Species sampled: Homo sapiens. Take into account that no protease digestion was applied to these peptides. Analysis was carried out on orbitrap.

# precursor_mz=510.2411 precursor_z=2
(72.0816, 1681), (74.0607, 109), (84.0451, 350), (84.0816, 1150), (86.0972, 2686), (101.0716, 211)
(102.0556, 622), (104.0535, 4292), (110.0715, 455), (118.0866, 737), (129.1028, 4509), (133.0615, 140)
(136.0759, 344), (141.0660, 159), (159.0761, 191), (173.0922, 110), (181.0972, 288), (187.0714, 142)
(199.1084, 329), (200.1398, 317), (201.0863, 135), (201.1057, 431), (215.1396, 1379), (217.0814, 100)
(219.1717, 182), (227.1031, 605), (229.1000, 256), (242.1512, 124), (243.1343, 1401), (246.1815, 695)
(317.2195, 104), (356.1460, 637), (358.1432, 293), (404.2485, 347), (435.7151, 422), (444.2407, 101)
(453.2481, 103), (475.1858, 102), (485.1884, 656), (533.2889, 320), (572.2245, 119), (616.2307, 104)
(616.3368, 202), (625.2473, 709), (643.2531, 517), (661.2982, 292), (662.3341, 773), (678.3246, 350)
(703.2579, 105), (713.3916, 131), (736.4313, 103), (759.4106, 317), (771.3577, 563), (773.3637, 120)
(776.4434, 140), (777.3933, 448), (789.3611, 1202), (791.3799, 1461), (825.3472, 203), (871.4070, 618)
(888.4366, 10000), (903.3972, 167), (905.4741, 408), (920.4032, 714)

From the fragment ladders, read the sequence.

In neutral form, the 2+ precursor at m/z 510.2411 has a mass of 1018.468 Da.

Starting from water plus a proton (19.018), the y series reads from the C-terminus:
y1 118.0866: +99.0688 = V
y2 246.1815: +128.0949 = K
y3 317.2195: +71.0380 = A
y4 404.2485: +87.0290 = S
y5 533.2889: +129.0404 = E
y6 662.3341: +129.0452 = E
y7 791.3799: +129.0458 = E
y8 888.4366: +97.0567 = P
Interval from the last y ion to the full peptide (MH+): 131.04 = M

b ladder, starting at 1.007 for a proton, read from the N-terminus:
b2 229.1000: +228.0927 = a gap that may be D + L/I, or E + V, or M + P, or N + N (this step gives no order)
b3 358.1432: +129.0432 = E
b5 616.2307: +258.0875 = possibly E + E
b6 703.2579: +87.0272 = S
Between the last b ion and the whole peptide (MH+ - H2O): 298.21 = a gap (residues unknown)

Matched peptide: MPEEESAKV. Calculated mass: 1018.464 Da.

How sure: secure
Assigned peaks: {"imm V": 72.08, "imm E-H2O": 84.05, "imm K-NH3": 84.08, "imm E": 102.06, "imm M": 104.05, "y1": 118.09, "internal SA-H2O": 141.07, "internal SA": 159.08, "internal PE-CO": 199.11, "internal AK": 200.14, "a2": 201.11, "internal ES": 217.08, "internal PE": 227.10, "b2": 229.10, "y2": 246.18, "y3": 317.22, "internal PEE": 356.15, "b3": 358.14, "y4": 404.25, "y8-H2O²⁺": 435.72, "internal PEEE": 485.19, "y5": 533.29, "internal PEEES": 572.22, "b5": 616.23, "internal PEEESA": 643.25, "y6": 662.33, "b6": 703.26, "y7-H2O": 773.36, "y7": 791.38, "y8-NH3": 871.41, "y8": 888.44}